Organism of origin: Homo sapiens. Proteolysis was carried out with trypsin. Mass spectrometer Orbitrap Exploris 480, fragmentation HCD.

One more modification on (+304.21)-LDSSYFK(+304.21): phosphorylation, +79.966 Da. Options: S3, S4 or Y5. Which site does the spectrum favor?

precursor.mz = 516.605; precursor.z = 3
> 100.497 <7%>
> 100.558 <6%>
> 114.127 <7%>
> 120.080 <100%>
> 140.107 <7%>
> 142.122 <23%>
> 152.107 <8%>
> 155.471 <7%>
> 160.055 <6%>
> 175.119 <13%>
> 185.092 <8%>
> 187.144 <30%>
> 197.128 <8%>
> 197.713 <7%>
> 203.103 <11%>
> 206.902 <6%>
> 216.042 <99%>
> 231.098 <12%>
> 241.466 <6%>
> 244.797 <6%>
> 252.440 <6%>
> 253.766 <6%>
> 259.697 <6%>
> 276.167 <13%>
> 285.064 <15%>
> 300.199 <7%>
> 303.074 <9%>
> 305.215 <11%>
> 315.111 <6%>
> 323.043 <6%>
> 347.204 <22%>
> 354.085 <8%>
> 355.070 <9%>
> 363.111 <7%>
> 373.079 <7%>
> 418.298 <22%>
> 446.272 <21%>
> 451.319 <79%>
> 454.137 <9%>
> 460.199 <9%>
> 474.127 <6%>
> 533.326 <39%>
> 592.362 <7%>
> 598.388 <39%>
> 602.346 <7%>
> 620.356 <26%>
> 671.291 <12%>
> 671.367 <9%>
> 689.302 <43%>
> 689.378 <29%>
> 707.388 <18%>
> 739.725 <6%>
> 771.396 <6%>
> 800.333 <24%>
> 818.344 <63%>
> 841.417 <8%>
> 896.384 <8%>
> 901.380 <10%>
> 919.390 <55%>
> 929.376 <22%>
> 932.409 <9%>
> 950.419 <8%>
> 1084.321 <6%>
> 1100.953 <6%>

b4 at 707.388 and y3 at 841.417 can be matched with the modification on Y5, but not with it on S4. With the modification on Y5 there is a fit to b3 at 620.356, b4 at 707.388 and y3 at 841.417; with it on S3 there is not. Modified at Y5: (+304.21)-LDSSY(+79.97)FK(+304.21).

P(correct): 99%
Annotated peaks: 120.080 Imm-F; 216.042 Imm-Y(ph); 305.215 intact tag; 418.298 b1; 451.319 y1; 533.326 b2; 592.362 a3; 598.388 y2; 602.346 b3-H2O; 620.356 b3; 689.378 b4-H2O; 707.388 b4; 841.417 y3; 932.409 b5-H2O; 950.419 b5